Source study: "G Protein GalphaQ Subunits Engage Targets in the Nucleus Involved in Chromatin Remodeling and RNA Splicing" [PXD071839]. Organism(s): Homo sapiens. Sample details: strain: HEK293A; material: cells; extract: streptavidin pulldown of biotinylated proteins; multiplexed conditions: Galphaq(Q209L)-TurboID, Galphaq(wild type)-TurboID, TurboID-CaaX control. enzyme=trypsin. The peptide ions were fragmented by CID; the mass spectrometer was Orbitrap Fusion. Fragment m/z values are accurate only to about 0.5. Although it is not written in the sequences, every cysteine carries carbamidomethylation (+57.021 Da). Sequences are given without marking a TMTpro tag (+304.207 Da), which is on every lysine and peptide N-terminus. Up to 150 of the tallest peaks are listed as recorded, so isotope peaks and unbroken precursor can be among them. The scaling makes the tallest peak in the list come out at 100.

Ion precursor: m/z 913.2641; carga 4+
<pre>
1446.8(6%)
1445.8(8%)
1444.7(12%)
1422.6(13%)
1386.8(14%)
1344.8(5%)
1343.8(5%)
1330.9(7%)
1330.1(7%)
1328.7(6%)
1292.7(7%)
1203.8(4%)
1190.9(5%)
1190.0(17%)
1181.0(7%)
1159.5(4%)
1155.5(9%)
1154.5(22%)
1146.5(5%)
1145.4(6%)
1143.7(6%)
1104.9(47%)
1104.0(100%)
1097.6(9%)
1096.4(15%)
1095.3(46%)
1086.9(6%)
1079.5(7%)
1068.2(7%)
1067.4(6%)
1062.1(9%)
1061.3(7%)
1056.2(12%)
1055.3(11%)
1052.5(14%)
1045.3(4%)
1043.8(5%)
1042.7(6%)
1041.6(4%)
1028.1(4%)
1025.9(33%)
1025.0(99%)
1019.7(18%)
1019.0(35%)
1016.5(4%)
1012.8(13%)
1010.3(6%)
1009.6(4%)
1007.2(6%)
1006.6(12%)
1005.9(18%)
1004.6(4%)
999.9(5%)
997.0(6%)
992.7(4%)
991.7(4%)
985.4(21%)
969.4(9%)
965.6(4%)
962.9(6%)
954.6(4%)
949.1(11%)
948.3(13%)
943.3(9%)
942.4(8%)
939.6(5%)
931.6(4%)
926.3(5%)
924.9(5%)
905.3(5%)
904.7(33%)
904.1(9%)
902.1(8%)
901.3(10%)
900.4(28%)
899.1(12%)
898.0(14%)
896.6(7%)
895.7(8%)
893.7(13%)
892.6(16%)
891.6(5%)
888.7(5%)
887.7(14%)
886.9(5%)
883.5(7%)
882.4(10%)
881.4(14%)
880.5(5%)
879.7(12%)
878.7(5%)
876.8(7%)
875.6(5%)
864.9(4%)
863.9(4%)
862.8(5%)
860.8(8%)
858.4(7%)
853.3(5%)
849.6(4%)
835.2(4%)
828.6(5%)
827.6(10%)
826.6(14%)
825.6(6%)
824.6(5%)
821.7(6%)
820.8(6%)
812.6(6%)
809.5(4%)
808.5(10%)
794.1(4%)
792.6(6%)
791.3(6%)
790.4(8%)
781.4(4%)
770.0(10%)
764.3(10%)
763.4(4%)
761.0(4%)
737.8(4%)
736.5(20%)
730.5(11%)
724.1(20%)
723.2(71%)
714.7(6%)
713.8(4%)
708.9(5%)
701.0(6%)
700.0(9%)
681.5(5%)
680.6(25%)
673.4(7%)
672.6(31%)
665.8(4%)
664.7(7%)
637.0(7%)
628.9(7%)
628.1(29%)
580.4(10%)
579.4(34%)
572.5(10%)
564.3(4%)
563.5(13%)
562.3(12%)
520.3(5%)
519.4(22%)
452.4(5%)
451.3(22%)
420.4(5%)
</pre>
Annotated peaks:
m/z 451.3: y1 +K
m/z 579.4: y2 +Q
m/z 680.6: y3 +T
m/z 808.5: y4 +Q
m/z 879.7: y5 +A
m/z 1005.9: y12^2
m/z 1055.3: y13^2 +V
m/z 1104.0: y14^2 +P
m/z 736.5: y14^3
m/z 1154.5: y15^2 +T
m/z 770.0: y15^3
m/z 1190.0: y16^2 +A
m/z 420.4: b1 +D
m/z 519.4: b2 +V
m/z 826.6: b5 +PPL
m/z 1042.7: b7 +SE
m/z 1143.7: b8 +T
m/z 1343.8: b10 +EA
m/z 672.6: b10^2
m/z 1444.7: b11 +T
m/z 723.2: b11^2
m/z 562.3: y2-NH3
m/z 452.4: y1 isotope
m/z 520.3: b2 isotope
m/z 580.4: y2 isotope
m/z 681.5: y3 isotope
m/z 809.5: y4 isotope
m/z 880.5: y5 isotope
m/z 1445.8: b11 isotope
Possible sequences:
1. DVPPLSETEATPVPIKDMEIAQTQK (prob. 99%)
Chemical formula: C143[13C]21H272N32[15N]6O51S; Monoisotopic mass: 3649.0106 Da; Intensity explained: 31%; Bond coverage: 15 of 24; Organism: Homo sapiens